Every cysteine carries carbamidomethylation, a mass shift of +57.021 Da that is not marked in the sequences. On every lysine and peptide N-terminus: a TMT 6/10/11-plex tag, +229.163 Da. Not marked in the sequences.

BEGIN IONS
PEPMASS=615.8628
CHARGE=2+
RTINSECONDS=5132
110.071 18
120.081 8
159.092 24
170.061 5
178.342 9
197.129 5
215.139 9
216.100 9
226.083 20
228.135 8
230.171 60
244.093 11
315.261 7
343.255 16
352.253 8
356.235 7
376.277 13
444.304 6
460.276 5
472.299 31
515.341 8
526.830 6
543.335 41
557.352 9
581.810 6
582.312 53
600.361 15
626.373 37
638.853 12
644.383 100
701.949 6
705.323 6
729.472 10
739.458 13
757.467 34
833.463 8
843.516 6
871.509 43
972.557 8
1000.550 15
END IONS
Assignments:
644.383	b4
230.171	whole tag
871.509	b6
543.335	b3
626.373	b4-H2O
757.467	b5
472.299	b2
226.083	int NE-H2O
343.255	b1
1000.550	b7
739.458	b5-H2O
244.093	int NE
729.472	a5
216.100	int NE-CO
215.139	int TI
228.135	int IN
515.341	a3
972.557	a7
315.261	a1
444.304	a2
843.516	a6
197.129	int TI-H2O
Candidate peptides:
1. LEATINELV (prob. 99%)
Monoisotopic mass: 1229.7070 Da | Precursor mass error: +3.3 ppm | Matched intensity: 70% | Bond coverage: 7 of 8 | Stretches of unproven order: L8-V9

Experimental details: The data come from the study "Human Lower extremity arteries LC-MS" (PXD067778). The sample comes from Homo sapiens. Experimental condition: material: lower extremity artery. Digestion protease: trypsin. Spectra were recorded on TripleTOF 5600 using HCD fragmentation.